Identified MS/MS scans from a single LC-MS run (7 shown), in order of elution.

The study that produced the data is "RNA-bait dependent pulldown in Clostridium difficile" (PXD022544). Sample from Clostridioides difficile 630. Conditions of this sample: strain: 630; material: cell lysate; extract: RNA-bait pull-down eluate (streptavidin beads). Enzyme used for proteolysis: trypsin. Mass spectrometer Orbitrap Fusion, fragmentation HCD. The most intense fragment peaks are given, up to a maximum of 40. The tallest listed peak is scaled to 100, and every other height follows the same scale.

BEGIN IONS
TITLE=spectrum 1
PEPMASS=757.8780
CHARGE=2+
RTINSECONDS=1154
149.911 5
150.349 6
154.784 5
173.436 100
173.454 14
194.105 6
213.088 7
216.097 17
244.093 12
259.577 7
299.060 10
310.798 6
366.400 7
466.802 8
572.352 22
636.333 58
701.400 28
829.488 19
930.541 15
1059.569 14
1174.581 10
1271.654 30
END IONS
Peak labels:
213.088: int(PD)
216.097: a2
244.093: b2
572.352: y5
636.333: y11^2
701.400: y6
829.488: y7
930.541: y8
1059.569: y9
1271.654: y11
Candidates, best first:
#1 NEPDETKEAVINR - near certain, 99%
Formula: C62H103N19O25; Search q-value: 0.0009; From protein: Electron transfer flavoprotein subunit alpha (etfA3, Q18AQ5)

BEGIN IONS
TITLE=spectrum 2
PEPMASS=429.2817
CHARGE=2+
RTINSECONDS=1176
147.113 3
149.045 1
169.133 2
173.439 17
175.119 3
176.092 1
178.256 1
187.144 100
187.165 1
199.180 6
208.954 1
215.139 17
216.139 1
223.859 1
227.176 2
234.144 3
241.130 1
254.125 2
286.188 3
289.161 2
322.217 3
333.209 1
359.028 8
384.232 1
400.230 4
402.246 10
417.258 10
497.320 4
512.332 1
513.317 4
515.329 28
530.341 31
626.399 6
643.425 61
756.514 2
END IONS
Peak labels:
147.113: y1
187.144: a2
199.180: int(II-CO)
215.139: b2
227.176: int(II)
286.188: y2-NH3
322.217: y5^2
400.230: y3-NH3
417.258: y3
497.320: int(ILNR)
512.332: y4-H2O
513.317: y4-NH3
530.341: y4
626.399: y5-NH3
643.425: y5
756.514: y6
Candidates, best first:
#1 TIILNRK - near certain, 98%
Formula: C38H72N12O10; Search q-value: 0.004; From protein: Nitroreductase-family protein (CD630_11250, Q18AY4)

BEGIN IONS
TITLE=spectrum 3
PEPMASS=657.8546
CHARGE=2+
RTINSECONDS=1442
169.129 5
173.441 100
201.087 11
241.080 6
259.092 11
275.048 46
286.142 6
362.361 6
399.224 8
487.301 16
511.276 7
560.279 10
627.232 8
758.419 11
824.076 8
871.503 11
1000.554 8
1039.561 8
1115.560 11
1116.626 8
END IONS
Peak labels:
487.301: y4
758.419: y7
871.503: y8
1000.554: y9
Candidates, best first:
#1 KADELVGDLQAR - very likely, 90%
Formula: C55H95N17O20; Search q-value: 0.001; From protein: ATP-dependent RNA helicase CshA (CD630_07610, Q189V7)

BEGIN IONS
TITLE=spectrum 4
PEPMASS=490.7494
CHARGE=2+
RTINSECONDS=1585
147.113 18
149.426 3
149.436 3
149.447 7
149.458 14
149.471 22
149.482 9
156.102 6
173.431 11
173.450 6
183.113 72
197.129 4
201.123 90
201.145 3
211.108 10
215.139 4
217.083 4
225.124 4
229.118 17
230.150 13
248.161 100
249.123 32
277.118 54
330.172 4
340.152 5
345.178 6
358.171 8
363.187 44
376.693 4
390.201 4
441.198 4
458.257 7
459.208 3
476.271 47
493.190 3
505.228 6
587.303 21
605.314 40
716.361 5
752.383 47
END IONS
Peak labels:
147.113: y1
201.123: a2
211.108: b2-H2O
217.083: int(DT)
229.118: b2
230.150: y2-H2O
248.161: y2
249.123: int(FE-CO)
277.118: int(FE)
345.178: y3-H2O
363.187: y3
376.693: y6^2
390.201: int(FEI)
458.257: y4-H2O
459.208: int(EIDT)
476.271: y4
505.228: b4
587.303: y5-H2O
605.314: y5
752.383: y6
Candidates, best first:
#1 EVFEIDTK - near certain, 99%
Formula: C44H69N9O16; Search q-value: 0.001; From protein: Putative pyruvate, phosphate dikinase regulatory protein (CD630_24110, Q181Z6)

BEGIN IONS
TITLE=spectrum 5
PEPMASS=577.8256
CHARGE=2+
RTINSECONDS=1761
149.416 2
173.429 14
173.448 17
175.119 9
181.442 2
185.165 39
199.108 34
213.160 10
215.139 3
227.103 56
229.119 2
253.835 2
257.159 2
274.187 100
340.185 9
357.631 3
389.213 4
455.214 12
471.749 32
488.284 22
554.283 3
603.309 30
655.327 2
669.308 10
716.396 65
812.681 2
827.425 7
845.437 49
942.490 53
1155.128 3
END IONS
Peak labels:
175.119: y1
185.165: a2
199.108: int(PE-CO)
213.160: b2
227.103: int(PE)
229.119: int(ID)
257.159: y2-NH3
274.187: y2
340.185: int(PEI)
389.213: y3
455.214: int(PEID)
471.749: y8^2
488.284: y4
554.283: int(PEIDV)
603.309: y5
669.308: int(PEIDVD)
716.396: y6
827.425: y7-H2O
845.437: y7
942.490: y8
Candidates, best first:
#1 LVPEIDVDVR - near certain, 99%
Formula: C51H87N13O17; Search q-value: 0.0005; From protein: Nitroreductase-family protein (CD630_11250, Q18AY4)

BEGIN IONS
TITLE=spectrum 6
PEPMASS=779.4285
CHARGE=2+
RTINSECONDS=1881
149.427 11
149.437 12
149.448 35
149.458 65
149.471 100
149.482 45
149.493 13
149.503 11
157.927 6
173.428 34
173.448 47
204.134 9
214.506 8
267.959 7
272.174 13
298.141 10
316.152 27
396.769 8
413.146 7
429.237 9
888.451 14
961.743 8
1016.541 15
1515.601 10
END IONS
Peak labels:
204.134: y2
298.141: b3-H2O
316.152: b3
429.237: b4
888.451: y8
1016.541: y9
Candidates, best first:
#1 VTDLLKDLVDNQGK - very likely, 90%
Formula: C67H116N18O24; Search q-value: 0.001; From protein: Ferredoxin--NADP(+) reductase subunit alpha (CD630_15360, Q18C55)

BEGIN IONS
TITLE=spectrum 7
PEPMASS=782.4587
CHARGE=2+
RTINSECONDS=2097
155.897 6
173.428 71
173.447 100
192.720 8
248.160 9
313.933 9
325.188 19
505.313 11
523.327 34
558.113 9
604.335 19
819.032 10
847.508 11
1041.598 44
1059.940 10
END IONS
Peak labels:
248.160: y2
325.188: int(LPN)
505.313: b5-H2O
523.327: b5
604.335: y5
847.508: b8
1041.598: y9
Candidates, best first:
#1 (-17.03)-QGIKLPNLILNETK - very likely, 90%
Formula: C71H122N18O21; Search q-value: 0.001; From protein: Transcription antiterminator, PTS operon regulator (CD630_30310, Q184L9)